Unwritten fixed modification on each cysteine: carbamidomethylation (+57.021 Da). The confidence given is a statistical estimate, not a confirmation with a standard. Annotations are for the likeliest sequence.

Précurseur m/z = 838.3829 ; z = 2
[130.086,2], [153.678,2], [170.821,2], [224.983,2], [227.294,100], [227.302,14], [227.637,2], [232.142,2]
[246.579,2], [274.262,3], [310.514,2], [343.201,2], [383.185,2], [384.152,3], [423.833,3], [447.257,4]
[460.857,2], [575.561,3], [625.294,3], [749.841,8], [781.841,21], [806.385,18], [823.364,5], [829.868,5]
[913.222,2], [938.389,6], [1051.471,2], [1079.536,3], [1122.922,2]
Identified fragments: y4 447.257; y7 823.364; y8 938.389; y9 1051.471; y14 2+ 781.841; b6 625.294; y1-NH3 130.086; y3-NH3 343.201; y14-CH4SO 2+ 749.841; precursor-CH4SO 2+ 806.385; precursor-NH3 2+ 829.868; internal PGND 384.152
Putative IDs: {"IPGNDQIDNM(ox)DSNVK": "fairly high"}
Modified residues: oxidation on M10
Calculated mass: 1674.7519 Da
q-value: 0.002
Species: Homo sapiens
Residues the ladder does not order: P2-Q6, N9-D11, S12-K15

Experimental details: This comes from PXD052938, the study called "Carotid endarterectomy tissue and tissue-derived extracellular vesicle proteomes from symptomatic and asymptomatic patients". Sample from Homo sapiens. Digestion: trypsin. Precursors were fragmented using HCD; instrument: Orbitrap Exploris 480.